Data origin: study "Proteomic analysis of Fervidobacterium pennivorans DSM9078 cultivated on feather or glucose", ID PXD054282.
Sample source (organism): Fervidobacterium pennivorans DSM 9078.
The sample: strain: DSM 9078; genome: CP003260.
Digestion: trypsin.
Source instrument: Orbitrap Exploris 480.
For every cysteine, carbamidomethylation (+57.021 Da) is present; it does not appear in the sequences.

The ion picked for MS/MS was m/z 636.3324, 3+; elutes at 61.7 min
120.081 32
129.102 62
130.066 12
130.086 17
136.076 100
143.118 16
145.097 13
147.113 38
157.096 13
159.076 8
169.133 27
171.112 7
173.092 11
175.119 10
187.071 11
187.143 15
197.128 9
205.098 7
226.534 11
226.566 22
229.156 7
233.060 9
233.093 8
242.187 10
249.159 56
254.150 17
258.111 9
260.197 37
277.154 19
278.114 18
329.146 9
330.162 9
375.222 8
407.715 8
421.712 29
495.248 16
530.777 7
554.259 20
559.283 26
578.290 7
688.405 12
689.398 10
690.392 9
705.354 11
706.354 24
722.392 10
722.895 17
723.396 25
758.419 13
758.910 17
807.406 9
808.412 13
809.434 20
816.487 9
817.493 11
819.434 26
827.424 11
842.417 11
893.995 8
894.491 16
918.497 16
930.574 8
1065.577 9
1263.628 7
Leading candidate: KLNEGYHFVIFPEGTR 0.50; else KLNEGYHFVLFPEGTR 0.50
Annotation under the best match:
120.081 32 F immonium
129.102 62 ?
130.066 12 ?
130.086 17 ?
136.076 100 Y immonium
143.118 16 ?
145.097 13 ?
147.113 38 ?
157.096 13 ?
159.076 8 ?
169.133 27 ?
171.112 7 ?
173.092 11 ?
175.119 10 y1
187.071 11 ?
187.143 15 ?
197.128 9 ?
205.098 7 ?
226.534 11 ?
226.566 22 ?
229.156 7 ?
233.060 9 ?
233.093 8 ?
242.187 10 b2
249.159 56 ?
254.150 17 ?
258.111 9 ?
260.197 37 ?
277.154 19 ?
278.114 18 ?
329.146 9 ?
330.162 9 ?
375.222 8 ?
407.715 8 ?
421.712 29 b7++
495.248 16 b8++
530.777 7 ?
554.259 20 ?
559.283 26 y5
578.290 7 ?
688.405 12 ?
689.398 10 ?
690.392 9 ?
705.354 11 b6
706.354 24 y6
722.392 10 ?
722.895 17 ?
723.396 25 b12++
758.419 13 ?
758.910 17 ?
807.406 9 b14-H2O++
808.412 13 ?
809.434 20 ?
816.487 9 ?
817.493 11 ?
819.434 26 y7
827.424 11 ?
842.417 11 b7
893.995 8 ?
894.491 16 ?
918.497 16 y8
930.574 8 ?
1065.577 9 y9
1263.628 7 ?